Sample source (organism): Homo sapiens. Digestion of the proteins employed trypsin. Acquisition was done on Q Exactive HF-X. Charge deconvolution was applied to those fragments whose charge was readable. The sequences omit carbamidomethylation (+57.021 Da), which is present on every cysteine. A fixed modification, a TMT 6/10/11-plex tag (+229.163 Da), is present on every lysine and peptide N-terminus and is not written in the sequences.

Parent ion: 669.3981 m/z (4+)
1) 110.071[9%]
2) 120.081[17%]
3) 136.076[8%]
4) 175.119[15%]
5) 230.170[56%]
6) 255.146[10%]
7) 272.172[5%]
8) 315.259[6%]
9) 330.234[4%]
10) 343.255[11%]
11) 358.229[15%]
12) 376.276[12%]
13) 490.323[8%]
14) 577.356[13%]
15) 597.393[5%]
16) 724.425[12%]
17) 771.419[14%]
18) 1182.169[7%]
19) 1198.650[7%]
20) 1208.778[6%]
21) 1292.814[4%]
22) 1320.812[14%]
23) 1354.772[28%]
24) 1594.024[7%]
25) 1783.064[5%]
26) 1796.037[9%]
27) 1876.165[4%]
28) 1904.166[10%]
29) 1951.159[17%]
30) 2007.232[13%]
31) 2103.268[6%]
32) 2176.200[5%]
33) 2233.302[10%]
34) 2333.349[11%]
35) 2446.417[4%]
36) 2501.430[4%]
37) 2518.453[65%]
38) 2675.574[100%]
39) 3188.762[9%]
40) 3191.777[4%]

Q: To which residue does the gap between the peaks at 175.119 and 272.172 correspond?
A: With a residue mass of 97.053, proline (P) matches the gap of 97.053.

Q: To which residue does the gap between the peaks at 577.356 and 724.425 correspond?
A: The difference is 147.069, which corresponds to phenylalanine (F), residue mass 147.068.

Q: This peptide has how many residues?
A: Length: 18 residues.

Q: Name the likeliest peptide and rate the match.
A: LFSFPAAKPKEPTMVAPR - 99%

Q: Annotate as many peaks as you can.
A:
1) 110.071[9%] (?)
2) 120.081[17%] (imm F)
3) 136.076[8%] (?)
4) 175.119[15%] (y1)
5) 230.170[56%] (tag ion)
6) 255.146[10%] (y2-NH3)
7) 272.172[5%] (y2)
8) 315.259[6%] (a1)
9) 330.234[4%] (?)
10) 343.255[11%] (b1)
11) 358.229[15%] (?)
12) 376.276[12%] (?)
13) 490.323[8%] (b2)
14) 577.356[13%] (b3)
15) 597.393[5%] (int. PAAK)
16) 724.425[12%] (b4)
17) 771.419[14%] (y7)
18) 1182.169[7%] (?)
19) 1198.650[7%] (?)
20) 1208.778[6%] (?)
21) 1292.814[4%] (a8)
22) 1320.812[14%] (b8)
23) 1354.772[28%] (y10)
24) 1594.024[7%] (?)
25) 1783.064[5%] (y12)
26) 1796.037[9%] (?)
27) 1876.165[4%] (a11)
28) 1904.166[10%] (b11)
29) 1951.159[17%] (y14)
30) 2007.232[13%] (?)
31) 2103.268[6%] (?)
32) 2176.200[5%] (?)
33) 2233.302[10%] (b14)
34) 2333.349[11%] (?)
35) 2446.417[4%] (?)
36) 2501.430[4%] (?)
37) 2518.453[65%] (?)
38) 2675.574[100%] (?)
39) 3188.762[9%] (?)
40) 3191.777[4%] (?)

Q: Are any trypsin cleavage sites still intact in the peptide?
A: The chain stayed uncut after K10, which makes 1.

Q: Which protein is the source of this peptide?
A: Inverted formin-2 (INF2, Q27J81), residues 605 to 622.